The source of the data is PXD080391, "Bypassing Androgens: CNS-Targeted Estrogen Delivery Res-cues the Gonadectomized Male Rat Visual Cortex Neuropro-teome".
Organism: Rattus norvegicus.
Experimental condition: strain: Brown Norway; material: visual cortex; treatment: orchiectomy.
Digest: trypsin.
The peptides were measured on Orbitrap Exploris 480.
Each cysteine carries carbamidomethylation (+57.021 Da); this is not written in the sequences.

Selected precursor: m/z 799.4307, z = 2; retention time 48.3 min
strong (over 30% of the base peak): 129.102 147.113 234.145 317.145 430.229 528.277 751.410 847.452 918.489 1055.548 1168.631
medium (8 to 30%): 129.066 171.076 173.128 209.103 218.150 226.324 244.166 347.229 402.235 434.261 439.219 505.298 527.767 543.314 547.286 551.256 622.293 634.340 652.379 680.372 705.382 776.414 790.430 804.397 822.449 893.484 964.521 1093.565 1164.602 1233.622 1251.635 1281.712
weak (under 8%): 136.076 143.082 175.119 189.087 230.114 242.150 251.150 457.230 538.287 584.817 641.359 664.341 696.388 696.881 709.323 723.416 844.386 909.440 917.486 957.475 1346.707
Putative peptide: STQLLHAAAAEASLSK
Assignment confidence: 0.99
Competing matches: none found
Mods: none | Chemical formula: C68H116N20O24 | Error: -0.2 ppm | Intensity explained: 85% | Cleavages seen: 14 of 15
Fragment ions: y1+ 147.11, y2+ 234.15, y3+ 347.23, y4+ 434.26, y5+ 505.30, y6+ 634.34, y7+ 705.38, y8+ 776.41, y9+ 847.45, y10+ 918.49, y11+ 1055.55, y11++ 528.28, y12+ 1168.63, y12++ 584.82, y13+ 1281.71, y13++ 641.36, b2+ 189.09, b3+ 317.15, b4+ 430.23, b5+ 543.31, b6+ 680.37, b7+ 751.41, b8+ 822.45, b9+ 893.48, b10+ 964.52, b11+ 1093.57, b11++ 547.29, b12+ 1164.60, b13+ 1251.64, y1-H2O+ 129.10, y14-H2O++ 696.39, y14-NH3++ 696.88, b2-H2O+ 171.08, b13-H2O+ 1233.62, b14-H2O+ 1346.71, a4+ 402.24, a6+ 652.38, a7+ 723.42, prec-H2O++ 790.43, int AA 143.08, int HA 209.10, int TQ 230.11, int QL 242.15, int LH 251.15